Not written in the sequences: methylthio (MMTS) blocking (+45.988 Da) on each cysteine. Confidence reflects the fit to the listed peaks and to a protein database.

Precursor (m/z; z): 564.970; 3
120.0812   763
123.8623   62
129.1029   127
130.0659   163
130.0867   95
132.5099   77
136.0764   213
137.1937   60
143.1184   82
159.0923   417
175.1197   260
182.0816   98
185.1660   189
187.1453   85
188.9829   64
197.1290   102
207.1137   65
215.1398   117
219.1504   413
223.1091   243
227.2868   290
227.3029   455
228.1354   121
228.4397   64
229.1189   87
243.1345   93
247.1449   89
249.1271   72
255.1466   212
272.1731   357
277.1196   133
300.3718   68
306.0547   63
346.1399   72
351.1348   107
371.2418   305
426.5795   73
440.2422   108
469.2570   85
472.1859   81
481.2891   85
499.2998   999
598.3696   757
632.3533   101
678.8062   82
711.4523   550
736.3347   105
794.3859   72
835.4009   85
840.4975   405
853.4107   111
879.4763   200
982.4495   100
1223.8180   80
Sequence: VFESFGSVELVQVPR
Match probability: 99%
Could also be: nothing close
Mods: none | Monoisotopic mass: 1691.8883 Da | Bond coverage: 8 of 14 | Precursor neutral mass: 1691.888 Da
Annotation: 120.0812 (imm. F), 175.1197 (y1), 197.1290 (int VP), 215.1398 (int EL-28), 219.1504 (a2), 228.1354 (int VQ), 229.1189 (int VE), 243.1345 (int EL), 247.1449 (b2), 255.1466 (y2-17), 272.1731 (y2), 277.1196 (int FE), 371.2418 (y3), 481.2891 (y4-18), 499.2998 (y4), 598.3696 (y5), 711.4523 (y6), 736.3347 (b7-18), 835.4009 (b8-18), 840.4975 (y7), 853.4107 (b8), 982.4495 (b9)

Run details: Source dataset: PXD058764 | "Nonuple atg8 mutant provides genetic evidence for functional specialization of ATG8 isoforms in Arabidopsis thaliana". The biological material was derived from Arabidopsis thaliana. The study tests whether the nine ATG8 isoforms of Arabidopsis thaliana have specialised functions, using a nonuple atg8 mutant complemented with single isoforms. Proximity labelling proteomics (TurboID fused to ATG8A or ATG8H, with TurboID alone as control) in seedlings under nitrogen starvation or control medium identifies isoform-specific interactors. Sample details: strain: Col-0; material: seedlings, 7-day-old; extract: streptavidin pull-down of biotinylated proteins, on-bead trypsin digest. Digested with trypsin. Note that the data were acquired on Orbitrap Exploris 480 with HCD fragmentation.